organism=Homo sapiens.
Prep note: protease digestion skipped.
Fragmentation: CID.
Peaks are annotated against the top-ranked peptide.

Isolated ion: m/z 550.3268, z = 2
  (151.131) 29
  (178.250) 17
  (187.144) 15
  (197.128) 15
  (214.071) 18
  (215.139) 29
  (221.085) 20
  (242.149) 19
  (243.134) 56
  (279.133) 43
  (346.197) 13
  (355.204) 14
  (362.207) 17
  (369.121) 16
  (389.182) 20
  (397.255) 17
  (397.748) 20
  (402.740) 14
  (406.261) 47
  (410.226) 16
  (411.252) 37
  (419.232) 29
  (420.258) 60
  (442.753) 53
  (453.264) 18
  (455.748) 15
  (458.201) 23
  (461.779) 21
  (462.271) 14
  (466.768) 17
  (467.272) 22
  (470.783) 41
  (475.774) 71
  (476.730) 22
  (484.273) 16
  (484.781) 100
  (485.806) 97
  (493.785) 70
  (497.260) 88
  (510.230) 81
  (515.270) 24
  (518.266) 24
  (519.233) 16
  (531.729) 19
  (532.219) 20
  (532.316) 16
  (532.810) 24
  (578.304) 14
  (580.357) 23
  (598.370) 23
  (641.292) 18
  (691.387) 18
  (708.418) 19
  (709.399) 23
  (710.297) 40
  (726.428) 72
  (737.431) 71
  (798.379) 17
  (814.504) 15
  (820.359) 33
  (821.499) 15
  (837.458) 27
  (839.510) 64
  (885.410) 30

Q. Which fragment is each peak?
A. y2-18 243.134; b6-17^2 355.204; b7-18^2 411.252; b7^2 420.258; b4-18 467.272; b8-18^2 475.774; y4-18 484.273; b8^2 484.781; y8^2 485.806; b5-18 580.357; b5 598.370; b6-18 708.418; b6-17 709.399; b6 726.428; y7 814.504; b7-18 821.499; b7 839.510

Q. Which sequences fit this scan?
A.
- ERAKLQIEL - 99%

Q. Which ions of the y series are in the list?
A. y7 and y8.

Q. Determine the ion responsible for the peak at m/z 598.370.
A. m/z 598.370: b5, the first 5 residues (ERAKL), charge 1+.